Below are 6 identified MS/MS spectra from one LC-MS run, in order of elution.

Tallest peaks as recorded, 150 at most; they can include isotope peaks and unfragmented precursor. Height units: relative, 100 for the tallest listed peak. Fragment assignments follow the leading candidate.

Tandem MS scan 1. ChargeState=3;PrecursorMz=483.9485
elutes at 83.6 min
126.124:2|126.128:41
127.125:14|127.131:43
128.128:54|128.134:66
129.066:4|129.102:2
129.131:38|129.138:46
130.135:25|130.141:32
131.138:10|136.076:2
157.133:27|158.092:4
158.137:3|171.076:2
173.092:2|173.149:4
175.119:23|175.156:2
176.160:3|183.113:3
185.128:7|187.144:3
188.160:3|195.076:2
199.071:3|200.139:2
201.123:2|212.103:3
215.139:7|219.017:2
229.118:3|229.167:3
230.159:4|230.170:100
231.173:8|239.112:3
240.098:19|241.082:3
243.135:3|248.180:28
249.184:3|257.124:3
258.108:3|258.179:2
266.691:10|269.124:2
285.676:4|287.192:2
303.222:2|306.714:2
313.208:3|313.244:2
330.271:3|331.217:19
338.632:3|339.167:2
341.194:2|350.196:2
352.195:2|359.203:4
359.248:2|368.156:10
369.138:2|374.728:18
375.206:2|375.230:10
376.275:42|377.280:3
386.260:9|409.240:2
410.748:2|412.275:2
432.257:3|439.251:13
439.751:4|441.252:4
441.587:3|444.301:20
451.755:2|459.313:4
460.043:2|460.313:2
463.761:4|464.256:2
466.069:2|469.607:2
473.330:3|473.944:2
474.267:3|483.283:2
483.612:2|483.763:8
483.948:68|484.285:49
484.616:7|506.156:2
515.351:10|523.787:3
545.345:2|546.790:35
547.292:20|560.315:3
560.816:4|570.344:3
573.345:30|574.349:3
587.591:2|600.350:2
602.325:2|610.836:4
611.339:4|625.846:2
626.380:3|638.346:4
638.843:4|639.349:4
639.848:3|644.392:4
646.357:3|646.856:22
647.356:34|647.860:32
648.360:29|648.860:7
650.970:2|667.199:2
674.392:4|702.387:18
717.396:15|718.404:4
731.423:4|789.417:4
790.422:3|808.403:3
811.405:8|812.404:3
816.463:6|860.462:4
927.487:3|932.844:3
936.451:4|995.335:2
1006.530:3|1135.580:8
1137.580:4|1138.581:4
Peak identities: 376.275 [y1], 266.691 [y2^2], 374.728 [y4^2], 439.251 [y5^2], 1006.530 [y6], 560.315 [y7^2], 331.217 [b1], 444.301 [b2], 573.345 [b3], 702.387 [b4], 789.417 [b5], 359.248 [y1-17], 515.351 [y2-17], 258.179 [y2-17^2], 644.392 [y3-17], 731.423 [y4-17], 860.462 [y5-17], 303.222 [a1], 545.345 [a3], 674.392 [a4], 483.948 [precursor^3], 230.170 [tag ion], 126.124 [reporter], 126.128 [reporter], 127.125 [reporter], 127.131 [reporter], 128.128 [reporter], 128.134 [reporter], 129.131 [reporter], 129.138 [reporter], 130.135 [reporter], 130.141 [reporter], 131.138 [reporter], 231.173 [tag ion 13C], 375.230 [y4^2 13C], 377.280 [y1 13C], 439.751 [y5^2 13C], 484.285 [precursor^3 13C], 484.616 [precursor^3 13C2], 574.349 [b3 13C], 790.422 [b5 13C]
Candidate: (+229.16)-TIEESERK(+229.16)
Assignment confidence: high
Alternatives: -

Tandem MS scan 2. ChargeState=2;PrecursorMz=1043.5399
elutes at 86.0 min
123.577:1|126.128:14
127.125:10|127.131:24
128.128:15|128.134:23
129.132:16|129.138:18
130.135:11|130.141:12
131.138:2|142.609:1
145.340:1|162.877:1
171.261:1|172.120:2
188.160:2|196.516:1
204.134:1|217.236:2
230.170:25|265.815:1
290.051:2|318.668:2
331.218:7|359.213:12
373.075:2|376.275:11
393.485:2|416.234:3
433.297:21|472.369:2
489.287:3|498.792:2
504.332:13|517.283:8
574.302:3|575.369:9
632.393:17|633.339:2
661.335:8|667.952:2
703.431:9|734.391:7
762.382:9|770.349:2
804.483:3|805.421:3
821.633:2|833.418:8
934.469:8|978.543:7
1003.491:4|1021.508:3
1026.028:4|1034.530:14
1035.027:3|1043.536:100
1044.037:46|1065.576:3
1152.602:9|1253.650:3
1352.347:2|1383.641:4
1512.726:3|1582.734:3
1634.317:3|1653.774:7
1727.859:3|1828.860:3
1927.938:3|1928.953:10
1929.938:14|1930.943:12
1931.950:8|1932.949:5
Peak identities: 376.275 [y1], 433.297 [y2], 504.332 [y3], 575.369 [y4], 632.393 [y5], 703.431 [y6], 804.483 [y7], 978.543 [y9], 1065.576 [y10], 1152.602 [y11], 1253.650 [y12], 1727.859 [y18], 359.213 [b1], 416.234 [b2], 517.283 [b3], 574.302 [b4], 661.335 [b5], 762.382 [b6], 833.418 [b7], 934.469 [b8], 1021.508 [b9], 1383.641 [b13], 1582.734 [b16], 1653.774 [b17], 1003.491 [b9-18], 331.218 [a1], 489.287 [a3], 633.339 [a5], 734.391 [a6], 805.421 [a7], 1034.530 [precursor-18^2], 1043.536 [precursor^2], 230.170 [tag ion], 126.128 [reporter], 127.125 [reporter], 127.131 [reporter], 128.128 [reporter], 128.134 [reporter], 129.132 [reporter], 129.138 [reporter], 130.135 [reporter], 130.141 [reporter], 131.138 [reporter], 1035.027 [precursor-18^2 13C], 1044.037 [precursor^2 13C]
Candidate: (+229.16)-EGTGSTATSSSSTAGAAGK(+229.16)
Assignment confidence: high
Alternatives: -

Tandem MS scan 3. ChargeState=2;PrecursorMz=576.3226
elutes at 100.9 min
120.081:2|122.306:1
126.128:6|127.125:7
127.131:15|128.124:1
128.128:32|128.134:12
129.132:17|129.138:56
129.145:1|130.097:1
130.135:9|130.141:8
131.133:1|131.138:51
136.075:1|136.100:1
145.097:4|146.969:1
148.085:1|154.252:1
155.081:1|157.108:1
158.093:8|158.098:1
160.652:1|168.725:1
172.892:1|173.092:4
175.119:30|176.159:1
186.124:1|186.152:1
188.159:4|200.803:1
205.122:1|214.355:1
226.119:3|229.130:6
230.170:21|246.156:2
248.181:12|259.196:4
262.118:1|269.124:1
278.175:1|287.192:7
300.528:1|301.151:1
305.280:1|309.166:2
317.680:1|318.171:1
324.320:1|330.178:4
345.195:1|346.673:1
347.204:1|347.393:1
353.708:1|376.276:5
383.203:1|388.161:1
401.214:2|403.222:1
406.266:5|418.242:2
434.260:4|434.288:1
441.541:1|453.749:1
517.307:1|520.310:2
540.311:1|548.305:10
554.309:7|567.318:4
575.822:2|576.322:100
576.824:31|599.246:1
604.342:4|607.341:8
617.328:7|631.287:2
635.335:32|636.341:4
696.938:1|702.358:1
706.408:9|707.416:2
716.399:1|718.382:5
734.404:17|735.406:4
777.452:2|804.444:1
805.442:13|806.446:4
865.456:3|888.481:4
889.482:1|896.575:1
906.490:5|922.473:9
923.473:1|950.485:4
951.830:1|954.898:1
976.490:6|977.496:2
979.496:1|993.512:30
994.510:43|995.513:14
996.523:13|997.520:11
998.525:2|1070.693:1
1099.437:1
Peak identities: 175.119 [y1], 246.156 [y2], 347.204 [y3], 418.242 [y4], 517.307 [y5], 604.342 [y6], 718.382 [y7], 865.456 [y8], 287.192 [b1], 434.260 [b2], 548.305 [b3], 635.335 [b4], 734.404 [b5], 805.442 [b6], 906.490 [b7], 157.108 [y1-18], 158.093 [y1-17], 229.130 [y2-17], 330.178 [y3-17], 401.214 [y4-17], 617.328 [b4-18], 716.399 [b5-18], 888.481 [b7-18], 259.196 [a1], 406.266 [a2], 520.310 [a3], 607.341 [a4], 706.408 [a5], 777.452 [a6], 567.318 [precursor-18^2], 576.322 [precursor^2], 145.097 [int(AT-28)], 155.081 [int(AT-18)], 173.092 [int(AT)], 262.118 [int(FN)], 301.151 [int(NSV)], 120.081 [immonium F], 230.170 [tag ion], 126.128 [reporter], 127.125 [reporter], 127.131 [reporter], 128.124 [reporter], 128.128 [reporter], 128.134 [reporter], 129.132 [reporter], 129.138 [reporter], 129.145 [reporter], 130.135 [reporter], 130.141 [reporter], 131.133 [reporter], 131.138 [reporter], 576.824 [precursor^2 13C], 636.341 [b4 13C], 707.416 [a5 13C], 735.406 [b5 13C], 806.446 [b6 13C], 889.482 [b7-18 13C]
Candidate: (+229.16)-GFNSVATAR
Assignment confidence: high
Alternatives: -

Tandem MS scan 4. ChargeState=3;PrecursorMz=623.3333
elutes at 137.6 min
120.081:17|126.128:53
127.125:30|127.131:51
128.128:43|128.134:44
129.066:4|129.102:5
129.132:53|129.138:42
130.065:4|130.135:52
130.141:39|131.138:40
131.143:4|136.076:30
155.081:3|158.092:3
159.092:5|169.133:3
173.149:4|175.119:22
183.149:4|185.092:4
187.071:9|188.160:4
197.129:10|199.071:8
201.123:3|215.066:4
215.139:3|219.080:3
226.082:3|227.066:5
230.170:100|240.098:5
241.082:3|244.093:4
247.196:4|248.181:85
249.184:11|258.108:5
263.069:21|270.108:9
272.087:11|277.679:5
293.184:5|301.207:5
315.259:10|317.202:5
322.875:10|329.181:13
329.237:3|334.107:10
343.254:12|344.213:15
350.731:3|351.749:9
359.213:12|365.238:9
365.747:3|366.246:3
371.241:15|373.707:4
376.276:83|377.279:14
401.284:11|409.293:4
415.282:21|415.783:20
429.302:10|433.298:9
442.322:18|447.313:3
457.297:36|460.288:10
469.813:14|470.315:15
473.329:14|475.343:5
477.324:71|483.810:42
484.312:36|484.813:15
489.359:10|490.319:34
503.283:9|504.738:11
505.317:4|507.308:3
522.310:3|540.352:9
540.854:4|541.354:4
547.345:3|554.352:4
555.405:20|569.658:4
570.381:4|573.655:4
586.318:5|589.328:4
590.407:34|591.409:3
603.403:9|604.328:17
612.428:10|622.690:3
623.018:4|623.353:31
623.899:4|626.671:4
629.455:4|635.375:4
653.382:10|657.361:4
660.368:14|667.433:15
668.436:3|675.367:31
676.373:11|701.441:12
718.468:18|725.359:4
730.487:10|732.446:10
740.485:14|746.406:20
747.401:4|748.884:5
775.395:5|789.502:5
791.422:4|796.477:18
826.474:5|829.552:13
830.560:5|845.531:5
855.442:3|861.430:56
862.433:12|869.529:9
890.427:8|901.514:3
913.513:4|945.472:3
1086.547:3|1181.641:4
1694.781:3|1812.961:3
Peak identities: 376.276 [y1], 477.324 [y2], 590.407 [y3], 718.468 [y4], 789.502 [y5], 317.202 [b1], 503.283 [b2], 604.328 [b3], 675.367 [b4], 746.406 [b5], 861.430 [b6], 701.441 [y4-17], 350.731 [y4-18^2], 586.318 [b3-18], 657.361 [b4-18], 1086.547 [b9-64], 258.108 [int(AAD)], 334.107 [int(ADM(+15.99))], 159.092 [immonium W], 230.170 [tag ion], 126.128 [reporter], 127.125 [reporter], 127.131 [reporter], 128.128 [reporter], 128.134 [reporter], 129.132 [reporter], 129.138 [reporter], 130.135 [reporter], 130.141 [reporter], 131.138 [reporter], 131.143 [reporter], 377.279 [y1 13C], 591.409 [y3 13C], 676.373 [b4 13C], 862.433 [b6 13C]
Candidate: (+229.16)-SWTAADM(+15.99)AAQITK(+229.16)
Assignment confidence: fairly high
Alternatives: -

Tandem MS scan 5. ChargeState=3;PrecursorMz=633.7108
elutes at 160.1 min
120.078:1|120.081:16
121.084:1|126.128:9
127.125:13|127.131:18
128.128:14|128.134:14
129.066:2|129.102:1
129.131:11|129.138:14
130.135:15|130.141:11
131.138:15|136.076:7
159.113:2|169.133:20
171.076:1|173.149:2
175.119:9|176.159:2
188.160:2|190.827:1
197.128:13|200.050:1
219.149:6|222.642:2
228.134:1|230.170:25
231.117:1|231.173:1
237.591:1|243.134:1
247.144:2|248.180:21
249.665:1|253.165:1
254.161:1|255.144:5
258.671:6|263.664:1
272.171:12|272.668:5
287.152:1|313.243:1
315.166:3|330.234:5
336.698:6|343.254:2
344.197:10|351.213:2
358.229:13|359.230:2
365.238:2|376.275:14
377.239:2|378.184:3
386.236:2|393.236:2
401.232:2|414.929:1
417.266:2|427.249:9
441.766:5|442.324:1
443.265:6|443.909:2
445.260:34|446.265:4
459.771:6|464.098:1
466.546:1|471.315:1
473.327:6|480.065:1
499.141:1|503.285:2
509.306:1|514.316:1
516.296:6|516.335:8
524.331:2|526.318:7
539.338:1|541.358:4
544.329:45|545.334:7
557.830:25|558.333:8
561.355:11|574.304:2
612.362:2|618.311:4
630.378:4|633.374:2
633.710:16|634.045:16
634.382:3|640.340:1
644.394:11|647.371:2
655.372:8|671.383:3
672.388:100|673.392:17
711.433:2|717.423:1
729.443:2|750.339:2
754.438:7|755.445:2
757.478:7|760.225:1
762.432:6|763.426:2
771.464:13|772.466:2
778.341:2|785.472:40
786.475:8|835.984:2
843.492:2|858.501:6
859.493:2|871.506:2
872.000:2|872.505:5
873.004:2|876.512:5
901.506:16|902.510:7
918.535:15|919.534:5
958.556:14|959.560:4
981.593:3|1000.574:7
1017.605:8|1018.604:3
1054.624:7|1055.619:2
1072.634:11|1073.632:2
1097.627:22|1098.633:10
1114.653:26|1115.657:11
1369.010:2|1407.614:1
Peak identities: 175.119 [y1], 272.171 [y2], 541.358 [y4], 336.698 [y5^2], 771.464 [y6], 386.236 [y6^2], 918.535 [y7], 459.771 [y7^2], 1017.605 [y8], 509.306 [y8^2], 1114.653 [y9], 557.830 [y9^2], 358.229 [b1], 445.260 [b2], 544.329 [b3], 672.388 [b4], 785.472 [b5], 981.593 [b7], 254.161 [y2-18], 255.144 [y2-17], 524.331 [y4-17], 754.438 [y6-17], 901.506 [y7-17], 1000.574 [y8-17], 1097.627 [y9-17], 427.249 [b2-18], 526.318 [b3-18], 330.234 [a1], 417.266 [a2], 516.335 [a3], 644.394 [a4], 757.478 [a5], 633.710 [precursor^3], 169.133 [int(PV-28)], 197.128 [int(PV)], 219.149 [int(VF-28)], 228.134 [int(VQ)], 231.117 [int(VM)], 247.144 [int(VF)], 315.166 [int(SVQ)], 344.197 [int(PVF)], 378.184 [int(FVM)], 401.232 [int(MIR)], 443.265 [int(PVFV)], 574.304 [int(PVFVM)], 120.081 [immonium F], 230.170 [tag ion], 126.128 [reporter], 127.125 [reporter], 127.131 [reporter], 128.128 [reporter], 128.134 [reporter], 129.131 [reporter], 129.138 [reporter], 130.135 [reporter], 130.141 [reporter], 131.138 [reporter], 121.084 [immonium F 13C], 231.173 [tag ion 13C], 359.230 [b1 13C], 446.265 [b2 13C], 545.334 [b3 13C], 558.333 [y9^2 13C], 634.045 [precursor^3 13C], 634.382 [precursor^3 13C2], 673.392 [b4 13C], 755.445 [y6-17 13C], 772.466 [y6 13C], 786.475 [b5 13C], 902.510 [y7-17 13C], 919.534 [y7 13C], 1018.604 [y8 13C], 1098.633 [y9-17 13C], 1115.657 [y9 13C]
Candidate: (+229.16)-QSVQIPVFVMIRPR
Assignment confidence: high
Alternatives: -

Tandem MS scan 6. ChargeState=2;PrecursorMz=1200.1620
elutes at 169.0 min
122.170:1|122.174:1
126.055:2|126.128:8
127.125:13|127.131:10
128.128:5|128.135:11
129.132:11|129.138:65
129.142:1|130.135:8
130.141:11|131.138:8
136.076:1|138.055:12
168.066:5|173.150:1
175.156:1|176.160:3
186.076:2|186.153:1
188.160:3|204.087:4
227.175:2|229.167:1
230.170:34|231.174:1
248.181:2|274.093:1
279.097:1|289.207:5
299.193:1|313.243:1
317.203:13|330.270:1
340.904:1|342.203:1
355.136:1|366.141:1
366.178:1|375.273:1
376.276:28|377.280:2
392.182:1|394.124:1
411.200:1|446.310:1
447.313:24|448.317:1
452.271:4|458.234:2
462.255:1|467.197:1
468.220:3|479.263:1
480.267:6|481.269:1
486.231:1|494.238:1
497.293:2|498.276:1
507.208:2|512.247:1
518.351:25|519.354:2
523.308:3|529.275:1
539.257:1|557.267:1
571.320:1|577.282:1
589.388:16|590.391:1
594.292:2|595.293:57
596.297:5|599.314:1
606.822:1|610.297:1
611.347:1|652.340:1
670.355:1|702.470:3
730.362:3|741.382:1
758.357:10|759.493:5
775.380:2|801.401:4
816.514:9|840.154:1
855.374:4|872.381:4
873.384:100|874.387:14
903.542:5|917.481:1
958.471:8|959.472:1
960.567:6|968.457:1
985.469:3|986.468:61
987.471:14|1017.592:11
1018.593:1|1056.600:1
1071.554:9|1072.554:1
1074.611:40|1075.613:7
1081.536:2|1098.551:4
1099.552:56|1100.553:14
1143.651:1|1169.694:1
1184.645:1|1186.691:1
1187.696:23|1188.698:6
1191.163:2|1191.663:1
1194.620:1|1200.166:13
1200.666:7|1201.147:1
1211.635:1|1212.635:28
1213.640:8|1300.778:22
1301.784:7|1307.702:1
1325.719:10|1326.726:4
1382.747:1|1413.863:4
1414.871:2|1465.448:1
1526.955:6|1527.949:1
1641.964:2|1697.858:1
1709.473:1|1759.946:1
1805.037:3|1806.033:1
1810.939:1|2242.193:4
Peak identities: 376.276 [y1], 447.313 [y2], 518.351 [y3], 589.388 [y4], 702.470 [y5], 759.493 [y6], 816.514 [y7], 903.542 [y8], 960.567 [y9], 1017.592 [y10], 1074.611 [y11], 1187.696 [y12], 1300.778 [y13], 1413.863 [y14], 1526.955 [y15], 1641.964 [y16], 1805.037 [y17], 317.203 [b1], 480.267 [b2], 595.293 [b3], 758.357 [b4], 873.384 [b5], 986.468 [b6], 1099.552 [b7], 1212.635 [b8], 1325.719 [b9], 1382.747 [b10], 1697.858 [b15], 1810.939 [b16], 1056.600 [y11-18], 1169.694 [y12-18], 462.255 [b2-18], 577.282 [b3-18], 855.374 [b5-18], 968.457 [b6-18], 1081.536 [b7-18], 1194.620 [b8-18], 1307.702 [b9-18], 289.207 [a1], 452.271 [a2], 730.362 [a4], 958.471 [a6], 1071.554 [a7], 1184.645 [a8], 1191.163 [precursor-18^2], 1200.166 [precursor^2], 227.175 [int(LI)], 279.097 [int(YD)], 342.203 [int(DLI)], 392.182 [int(YDL)], 394.124 [int(DYD)], 507.208 [int(DYDL)], 136.076 [immonium Y], 230.170 [tag ion], 126.128 [reporter], 127.125 [reporter], 127.131 [reporter], 128.128 [reporter], 128.135 [reporter], 129.132 [reporter], 129.138 [reporter], 129.142 [reporter], 130.135 [reporter], 130.141 [reporter], 131.138 [reporter], 231.174 [tag ion 13C], 377.280 [y1 13C], 448.317 [y2 13C], 481.269 [b2 13C], 519.354 [y3 13C], 590.391 [y4 13C], 596.297 [b3 13C], 874.387 [b5 13C], 959.472 [a6 13C], 987.471 [b6 13C], 1018.593 [y10 13C], 1072.554 [a7 13C], 1075.613 [y11 13C], 1100.553 [b7 13C], 1188.698 [y12 13C], 1191.663 [precursor-18^2 13C], 1200.666 [precursor^2 13C], 1213.640 [b8 13C], 1301.784 [y13 13C], 1326.726 [b9 13C], 1414.871 [y14 13C], 1527.949 [y15 13C], 1806.033 [y17 13C]
Candidate: (+229.16)-SYDYDLIIIGGGSGGLAAAK(+229.16)
Assignment confidence: high
Alternatives: -

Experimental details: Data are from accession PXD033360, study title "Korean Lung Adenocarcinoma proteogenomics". The sample was taken from Homo sapiens. Recorded for this sample: material: lung tissue; clinical group: never-smoker lung adenocarcinoma without EGFR or ALK alteration; extract: tryptic peptides, high-pH reversed-phase fraction, global proteome; fraction: 24. Cleaved with trypsin. Acquisition: HCD on Q Exactive.